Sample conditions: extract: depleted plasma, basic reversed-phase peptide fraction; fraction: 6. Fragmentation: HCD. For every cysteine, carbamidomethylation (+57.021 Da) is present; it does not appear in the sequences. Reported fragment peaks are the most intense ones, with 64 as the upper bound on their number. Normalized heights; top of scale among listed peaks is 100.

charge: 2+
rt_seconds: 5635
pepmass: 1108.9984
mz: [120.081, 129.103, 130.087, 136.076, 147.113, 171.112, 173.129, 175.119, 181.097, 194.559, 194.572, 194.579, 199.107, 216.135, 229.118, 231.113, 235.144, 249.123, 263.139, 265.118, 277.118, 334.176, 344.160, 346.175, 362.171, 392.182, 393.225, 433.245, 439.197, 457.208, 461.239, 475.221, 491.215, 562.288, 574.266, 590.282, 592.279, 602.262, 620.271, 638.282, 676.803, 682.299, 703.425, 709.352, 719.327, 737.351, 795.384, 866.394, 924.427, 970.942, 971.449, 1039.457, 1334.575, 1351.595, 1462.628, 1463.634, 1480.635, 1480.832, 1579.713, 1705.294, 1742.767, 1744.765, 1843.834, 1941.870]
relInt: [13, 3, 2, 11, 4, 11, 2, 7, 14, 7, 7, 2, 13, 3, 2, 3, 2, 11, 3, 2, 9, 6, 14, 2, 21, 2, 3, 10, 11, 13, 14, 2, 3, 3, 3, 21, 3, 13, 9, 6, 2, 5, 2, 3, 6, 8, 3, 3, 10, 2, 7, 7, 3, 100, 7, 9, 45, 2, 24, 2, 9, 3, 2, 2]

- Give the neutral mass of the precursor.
  Neutral mass = 2 × (m/z − 1.00728) = 2215.982 Da.

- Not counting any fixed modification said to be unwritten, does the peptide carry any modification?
  No.

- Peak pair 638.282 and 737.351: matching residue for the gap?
  Gap: 99.069 | Match: valine (V) | Residue mass: 99.068

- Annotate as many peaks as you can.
  120.081 immonium F, 136.076 immonium Y, 171.112 internal PT-CO, 175.119 y1, 181.097 internal PT-H2O, 199.107 internal PT, 229.118 internal VE, 235.144 internal YV-CO, 249.123 a2, 263.139 internal YV, 265.118 internal TY, 277.118 b2, 344.160 internal PTY-H2O, 346.175 a3, 362.171 internal PTY, 392.182 internal YVE, 393.225 y3, 457.208 b4-H2O, 461.239 internal PTYV, 475.221 b4, 590.282 internal PTYVE, 620.271 b5-H2O, 638.282 b5, 682.299 y5, 709.352 a6, 737.351 b6, 795.384 y6, 866.394 b7, 924.427 y7, 970.942 y16²⁺, 1039.457 y8, 1334.575 y11-NH3, 1351.595 y11, 1462.628 y12-H2O, 1463.634 y12-H2O M+1, 1480.635 y12, 1579.713 y13, 1742.767 y14, 1843.834 y15

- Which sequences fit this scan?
  EFPTYVEPTNDEICEAFR
Probability: 0.99
Other candidates: n/a

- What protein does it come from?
  Vitamin D-binding protein (GC, P02774), residues 132 to 149.

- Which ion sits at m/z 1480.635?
  m/z 1480.635 corresponds to y12, i.e. the last 12 residues (EPTNDEICEAFR), charge 1+.

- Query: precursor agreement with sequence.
  Calc. m/z 1108.9939, error +4.1 ppm.

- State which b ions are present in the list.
  b2, b4, b5, b6 and b7.